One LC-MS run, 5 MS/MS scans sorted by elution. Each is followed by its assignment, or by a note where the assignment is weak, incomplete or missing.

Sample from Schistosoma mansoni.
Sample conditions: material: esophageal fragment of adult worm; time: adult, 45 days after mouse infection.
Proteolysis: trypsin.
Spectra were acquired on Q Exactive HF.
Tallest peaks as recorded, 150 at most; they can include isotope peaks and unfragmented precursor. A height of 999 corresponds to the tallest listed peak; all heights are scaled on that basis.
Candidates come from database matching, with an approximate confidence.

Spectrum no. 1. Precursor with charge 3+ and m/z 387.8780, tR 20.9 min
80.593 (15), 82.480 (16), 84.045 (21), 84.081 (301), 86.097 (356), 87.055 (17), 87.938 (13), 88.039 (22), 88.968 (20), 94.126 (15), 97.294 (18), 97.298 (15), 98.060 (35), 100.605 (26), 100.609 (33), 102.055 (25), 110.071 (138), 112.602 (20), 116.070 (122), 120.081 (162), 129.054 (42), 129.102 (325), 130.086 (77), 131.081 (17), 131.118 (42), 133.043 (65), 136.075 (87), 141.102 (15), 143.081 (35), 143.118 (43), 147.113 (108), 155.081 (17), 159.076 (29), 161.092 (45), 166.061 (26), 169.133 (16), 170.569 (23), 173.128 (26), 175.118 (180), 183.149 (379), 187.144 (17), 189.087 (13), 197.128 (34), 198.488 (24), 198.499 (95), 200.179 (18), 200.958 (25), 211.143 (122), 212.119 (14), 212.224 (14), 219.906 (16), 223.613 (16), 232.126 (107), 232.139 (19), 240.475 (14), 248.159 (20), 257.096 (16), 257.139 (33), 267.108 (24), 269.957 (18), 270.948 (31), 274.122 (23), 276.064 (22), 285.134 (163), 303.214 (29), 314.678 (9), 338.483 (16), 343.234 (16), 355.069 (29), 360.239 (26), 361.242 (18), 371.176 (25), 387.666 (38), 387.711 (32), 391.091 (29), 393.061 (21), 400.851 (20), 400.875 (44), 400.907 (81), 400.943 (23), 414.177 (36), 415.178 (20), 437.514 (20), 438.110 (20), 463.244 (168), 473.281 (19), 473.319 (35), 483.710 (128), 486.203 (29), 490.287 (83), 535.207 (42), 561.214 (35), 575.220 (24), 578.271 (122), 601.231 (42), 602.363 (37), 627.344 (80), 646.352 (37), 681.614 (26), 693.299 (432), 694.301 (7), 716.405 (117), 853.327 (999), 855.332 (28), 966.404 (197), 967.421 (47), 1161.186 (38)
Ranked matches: {"STSAVNEIGRK": "90%"}
Molecular formula: C47H84N16O18
Error: -2.4 ppm
Backbone bonds with an ion: 7 of 10
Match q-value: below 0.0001
Measured neutral mass: 1160.612 Da
Order not fixed by the main ion series: S1-T2, S3-V5
Assignments:
- imm. E-H2O, 84.05
- imm. K-NH3, 84.08
- imm. L/I, 86.10
- imm. N, 87.06
- imm. E, 102.06
- y1-H2O, 129.10
- y1-NH3, 130.09
- y1, 147.11
- a2, 161.09
- b2, 189.09
- y2, 303.21
- y3, 360.24
- y4, 473.32
- y5, 602.36
- y6, 716.41

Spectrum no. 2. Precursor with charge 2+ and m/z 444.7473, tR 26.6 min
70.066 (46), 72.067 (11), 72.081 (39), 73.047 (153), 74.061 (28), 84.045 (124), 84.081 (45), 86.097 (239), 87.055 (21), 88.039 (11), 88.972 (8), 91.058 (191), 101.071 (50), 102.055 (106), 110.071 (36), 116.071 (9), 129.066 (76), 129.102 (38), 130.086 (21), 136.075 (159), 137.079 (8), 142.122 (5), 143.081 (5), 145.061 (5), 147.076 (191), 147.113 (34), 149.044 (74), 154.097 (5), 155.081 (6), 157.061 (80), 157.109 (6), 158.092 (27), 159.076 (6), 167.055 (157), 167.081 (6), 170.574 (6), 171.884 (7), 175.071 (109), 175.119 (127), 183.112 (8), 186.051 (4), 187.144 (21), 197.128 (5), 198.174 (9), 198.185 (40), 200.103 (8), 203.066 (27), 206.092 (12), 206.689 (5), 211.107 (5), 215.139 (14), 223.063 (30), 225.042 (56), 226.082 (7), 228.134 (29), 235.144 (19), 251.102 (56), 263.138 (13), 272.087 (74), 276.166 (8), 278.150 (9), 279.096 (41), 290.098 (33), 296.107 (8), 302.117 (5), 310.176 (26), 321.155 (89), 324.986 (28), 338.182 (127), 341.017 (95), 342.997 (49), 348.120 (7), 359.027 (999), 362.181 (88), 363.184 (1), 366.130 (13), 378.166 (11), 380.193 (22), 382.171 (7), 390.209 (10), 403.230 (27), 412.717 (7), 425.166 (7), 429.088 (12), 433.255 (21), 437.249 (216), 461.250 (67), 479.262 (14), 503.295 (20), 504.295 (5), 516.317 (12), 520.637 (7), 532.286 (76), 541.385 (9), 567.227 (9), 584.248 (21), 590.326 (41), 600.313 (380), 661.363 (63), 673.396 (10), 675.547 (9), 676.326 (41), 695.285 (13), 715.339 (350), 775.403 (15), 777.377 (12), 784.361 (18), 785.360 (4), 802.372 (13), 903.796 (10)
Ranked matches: {"LNASLNTR": "90%"}
Molecular formula: C36H65N13O13
Error: -2.7 ppm
Backbone bonds with an ion: 7 of 7
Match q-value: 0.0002
Protein match: Nuclear protein localization, putative (C4Q7T4)
Position in protein: 53-60
Measured neutral mass: 887.480 Da
Order not fixed by the main ion series: none
Assignments:
- imm. T, 74.06
- imm. L/I, 86.10
- imm. N, 87.06
- y1-H2O, 157.11
- y1-NH3, 158.09
- y1, 175.12
- b2-NH3, 211.11
- b2, 228.13
- y2, 276.17
- y3, 390.21
- y4, 503.30
- y4 isotope, 504.30
- y5, 590.33
- y6, 661.36
- y7, 775.40
Likely also present: SSDYVYR, charge 2, m/z 445.21; its peaks: b2 175.07, b3 290.10, y2 338.18, y3 437.25, y4 600.31, y5 715.34, y6 802.37

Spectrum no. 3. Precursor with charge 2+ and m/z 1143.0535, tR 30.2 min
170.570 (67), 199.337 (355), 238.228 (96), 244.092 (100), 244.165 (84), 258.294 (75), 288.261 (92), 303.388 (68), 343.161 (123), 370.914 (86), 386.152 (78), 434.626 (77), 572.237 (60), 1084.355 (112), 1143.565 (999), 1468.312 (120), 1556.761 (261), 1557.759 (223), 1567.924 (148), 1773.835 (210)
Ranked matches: {"NEVGLSEPC(+57.02)TANRPVEC(+57.02)KPK": "60%", "something else": "40%"}
Measured neutral mass: 2284.092 Da
Assignments:
- b2, 244.09
- y2, 244.17
- b3, 343.16
- y13, 1556.76
- y13 isotope, 1557.76

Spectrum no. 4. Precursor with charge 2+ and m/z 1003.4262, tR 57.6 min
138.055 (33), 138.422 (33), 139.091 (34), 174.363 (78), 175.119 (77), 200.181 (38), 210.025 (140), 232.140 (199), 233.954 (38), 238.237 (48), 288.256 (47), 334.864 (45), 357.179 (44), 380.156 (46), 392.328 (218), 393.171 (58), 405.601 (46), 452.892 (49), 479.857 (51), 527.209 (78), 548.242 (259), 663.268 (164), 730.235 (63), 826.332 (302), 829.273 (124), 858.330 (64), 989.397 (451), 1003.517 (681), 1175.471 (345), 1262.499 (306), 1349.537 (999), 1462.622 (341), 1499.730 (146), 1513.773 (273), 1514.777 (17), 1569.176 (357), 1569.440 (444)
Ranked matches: {"GVGSNELSSWYYDSNDGR": "99%"}
Molecular formula: C85H120N24O33
Error: -3.5 ppm
Backbone bonds with an ion: 10 of 17
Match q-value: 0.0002
Protein match: Putative kunitz-type protease inhibitor (A0A3Q0KFV5)
Position in protein: 283-300
Measured neutral mass: 2004.838 Da
Order not fixed by the main ion series: G1-E6, S14-D16
Assignments:
- y1, 175.12
- y2, 232.14
- int NEL, 357.18
- b6-NH3, 527.21
- y5, 548.24
- y6, 663.27
- y7, 826.33
- y8, 989.40
- y9, 1175.47
- y10, 1262.50
- y11, 1349.54
- y12, 1462.62

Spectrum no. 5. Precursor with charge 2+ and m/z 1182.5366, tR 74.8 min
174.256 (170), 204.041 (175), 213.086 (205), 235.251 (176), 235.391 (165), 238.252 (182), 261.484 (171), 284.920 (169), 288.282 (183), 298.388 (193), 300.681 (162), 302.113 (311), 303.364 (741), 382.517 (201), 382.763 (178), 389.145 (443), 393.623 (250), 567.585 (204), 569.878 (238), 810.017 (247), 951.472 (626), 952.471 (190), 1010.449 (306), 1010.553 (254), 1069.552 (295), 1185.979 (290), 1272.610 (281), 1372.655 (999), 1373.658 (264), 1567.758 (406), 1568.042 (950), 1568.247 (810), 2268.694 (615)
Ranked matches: {"WDSMPDFLTSDTTYGSLSNVK": "60%", "something else": "40%"}
Measured neutral mass: 2363.059 Da
Assignments:
- b2, 302.11
- b3, 389.15
- y9-NH3, 951.47
- y9-NH3 isotope, 952.47
- y10, 1069.55
- y13, 1372.66
- y13 isotope, 1373.66